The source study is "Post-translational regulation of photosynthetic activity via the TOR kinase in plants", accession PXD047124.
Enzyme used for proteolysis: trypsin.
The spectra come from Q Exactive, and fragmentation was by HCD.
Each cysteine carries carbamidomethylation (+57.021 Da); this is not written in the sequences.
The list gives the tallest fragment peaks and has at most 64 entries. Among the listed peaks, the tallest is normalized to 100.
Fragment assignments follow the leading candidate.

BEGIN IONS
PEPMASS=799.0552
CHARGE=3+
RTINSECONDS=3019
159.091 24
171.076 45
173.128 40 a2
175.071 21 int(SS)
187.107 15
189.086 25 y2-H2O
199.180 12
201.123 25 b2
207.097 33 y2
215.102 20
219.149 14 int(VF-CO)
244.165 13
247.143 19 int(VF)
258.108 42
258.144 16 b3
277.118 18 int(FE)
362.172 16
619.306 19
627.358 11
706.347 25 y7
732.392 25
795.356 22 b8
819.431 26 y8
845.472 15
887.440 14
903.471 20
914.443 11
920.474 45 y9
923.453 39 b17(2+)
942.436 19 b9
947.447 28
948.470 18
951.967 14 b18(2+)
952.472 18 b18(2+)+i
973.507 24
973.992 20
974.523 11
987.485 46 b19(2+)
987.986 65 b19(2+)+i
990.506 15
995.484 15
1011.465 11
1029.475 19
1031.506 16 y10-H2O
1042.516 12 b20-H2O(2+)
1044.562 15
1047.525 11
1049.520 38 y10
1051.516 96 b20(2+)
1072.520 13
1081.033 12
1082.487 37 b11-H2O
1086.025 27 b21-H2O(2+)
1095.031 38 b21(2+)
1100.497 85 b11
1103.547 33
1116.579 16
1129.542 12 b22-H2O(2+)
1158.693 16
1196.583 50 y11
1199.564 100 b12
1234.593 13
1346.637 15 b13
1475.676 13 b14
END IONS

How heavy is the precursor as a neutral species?
2394.144 Da, i.e. (m/z − 1.00728) × 3.

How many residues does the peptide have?
Residues: 23.

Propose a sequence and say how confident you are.
SLGLGDHDFSAVFETIRGAQSST
How sure: almost certain
Other possibilities: none

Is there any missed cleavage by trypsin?
Yes: after R17 (1 in all).

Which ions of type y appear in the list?
y2, y7, y8, y9, y10 and y11.

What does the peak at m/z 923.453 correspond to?
m/z 923.453 is labelled b17(2+), which refers to the first 17 residues (SLGLGDHDFSAVFETIR), charge 2+.

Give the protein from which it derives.
Glyoxylate/succinic semialdehyde reductase 1 (LOC104217511, A0A1U7VVX0, Nicotiana sylvestris), residues 270 to 292; number of other genes with the same peptide: 2.